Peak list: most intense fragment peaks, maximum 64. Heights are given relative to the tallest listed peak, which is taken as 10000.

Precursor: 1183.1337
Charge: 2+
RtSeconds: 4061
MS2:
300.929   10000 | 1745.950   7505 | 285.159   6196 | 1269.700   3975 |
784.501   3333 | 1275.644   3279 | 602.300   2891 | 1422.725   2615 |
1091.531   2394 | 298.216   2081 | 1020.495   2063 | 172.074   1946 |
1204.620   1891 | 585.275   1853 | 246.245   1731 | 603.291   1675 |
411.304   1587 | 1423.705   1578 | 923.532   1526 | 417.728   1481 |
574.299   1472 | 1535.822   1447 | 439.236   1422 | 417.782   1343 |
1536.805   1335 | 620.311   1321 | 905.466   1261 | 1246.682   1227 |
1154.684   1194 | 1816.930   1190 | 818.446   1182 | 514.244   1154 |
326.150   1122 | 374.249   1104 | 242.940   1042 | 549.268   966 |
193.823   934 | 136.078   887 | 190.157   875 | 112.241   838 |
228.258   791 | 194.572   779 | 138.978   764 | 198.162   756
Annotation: 1745.950: y16 | 285.159: b3 | 1275.644: y12 | 602.300: b6-H2O | 1422.725: y13 | 1091.531: y10 | 1020.495: y9 | 172.074: b2 | 1204.620: y11 | 603.291: b6-NH3 | 1535.822: y14 | 620.311: b6 | 905.466: y8 | 374.249: ILF internal | 549.268: b5 | 136.078: imm(Y)
Hits:
1. NGIYTAPILFALADSEVQESVK [99%]
Modifications: none | Molecular formula: C107H169N25O35 | Theoretical neutral mass: 2364.2213 Da | Intensity explained: 45% | Bond coverage: 11 of 21 | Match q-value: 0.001 | Taxon: Leuconostoc gasicomitatum | Precursor neutral mass: 2364.253 Da | Residues whose order the peaks leave open: N1-G2, Y4-T5, P7-I8, S15-K22

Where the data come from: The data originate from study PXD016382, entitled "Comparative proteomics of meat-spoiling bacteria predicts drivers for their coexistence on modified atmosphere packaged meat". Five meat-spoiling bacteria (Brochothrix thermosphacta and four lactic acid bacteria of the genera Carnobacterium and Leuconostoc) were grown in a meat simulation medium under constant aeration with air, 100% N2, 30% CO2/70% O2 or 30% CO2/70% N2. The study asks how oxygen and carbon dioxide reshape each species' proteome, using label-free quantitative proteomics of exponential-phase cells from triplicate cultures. Sample conditions: material: bacterial cells; medium: meat simulation medium; time: exponential growth phase. For digestion, trypsin was used. MS/MS on Q Exactive HF-X, fragmentation by HCD.